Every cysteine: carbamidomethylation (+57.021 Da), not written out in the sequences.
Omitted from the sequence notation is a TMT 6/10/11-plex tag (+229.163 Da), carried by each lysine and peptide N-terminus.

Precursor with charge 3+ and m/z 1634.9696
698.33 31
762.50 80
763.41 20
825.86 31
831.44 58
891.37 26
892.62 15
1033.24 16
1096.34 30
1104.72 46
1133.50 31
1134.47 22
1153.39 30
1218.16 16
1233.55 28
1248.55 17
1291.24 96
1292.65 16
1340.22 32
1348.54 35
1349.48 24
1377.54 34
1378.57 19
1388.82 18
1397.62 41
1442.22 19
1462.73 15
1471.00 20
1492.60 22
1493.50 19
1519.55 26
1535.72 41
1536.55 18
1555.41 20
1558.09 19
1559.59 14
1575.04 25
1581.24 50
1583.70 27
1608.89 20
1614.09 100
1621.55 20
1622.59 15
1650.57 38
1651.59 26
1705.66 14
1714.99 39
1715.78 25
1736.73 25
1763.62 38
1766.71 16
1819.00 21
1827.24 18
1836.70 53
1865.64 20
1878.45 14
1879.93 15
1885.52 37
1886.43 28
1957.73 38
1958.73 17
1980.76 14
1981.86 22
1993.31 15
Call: KEDSDEEEDDDS[Phospho]EEDEEDDEDEDEDEDEIEPAAM[Oxidation]K - 80%; alternatively KEDS[Phospho]DEEEDDDSEEDEEDDEDEDEDEDEIEPAAM[Oxidation]K - 15%
Species: Homo sapiens
Interpreted peaks, taking the likeliest candidate:
* 698.33 = b2-H2O
* 762.50 = y5
* 763.41 = y5 isotope
* 825.86 = b10 2+
* 831.44 = b3
* 891.37 = y6
* 1096.34 = b14 2+
* 1133.50 = y8
* 1134.47 = y8 isotope
* 1153.39 = b15 2+
* 1218.16 = b16 2+
* 1233.55 = b17-H3PO4 2+
* 1248.55 = y9
* 1340.22 = b18 2+
* 1348.54 = b19-H3PO4 2+
* 1377.54 = y10
* 1378.57 = y10 isotope
* 1397.62 = b19 2+
* 1471.00 = b21-H3PO4 2+
* 1492.60 = y11
* 1493.50 = y11 isotope
* 1519.55 = b21 2+
* 1535.72 = b9
* 1536.55 = b9 isotope
* 1575.04 = b22-H2O 2+
* 1621.55 = y12
* 1622.59 = y12 isotope
* 1650.57 = b10
* 1651.59 = b10 isotope
* 1714.99 = b25-H3PO4 2+
* 1736.73 = y13
* 1763.62 = b25 2+
* 1819.00 = b26-H2O 2+
* 1836.70 = b27-H3PO4 2+
* 1865.64 = y14
* 1885.52 = b27 2+
* 1957.73 = b29-H3PO4 2+
* 1980.76 = y15
* 1993.31 = y31 2+

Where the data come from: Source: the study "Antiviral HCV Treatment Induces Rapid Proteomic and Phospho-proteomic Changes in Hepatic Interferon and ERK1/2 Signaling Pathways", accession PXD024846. The analysed material came from Homo sapiens. Sample conditions: material: liver biopsy; clinical group: chronic hepatitis C virus infection; treatment: before and after direct-acting antiviral therapy mixed in TMT plex. The instrument used was Orbitrap Fusion. Fragment m/z values are accurate only to about 0.5.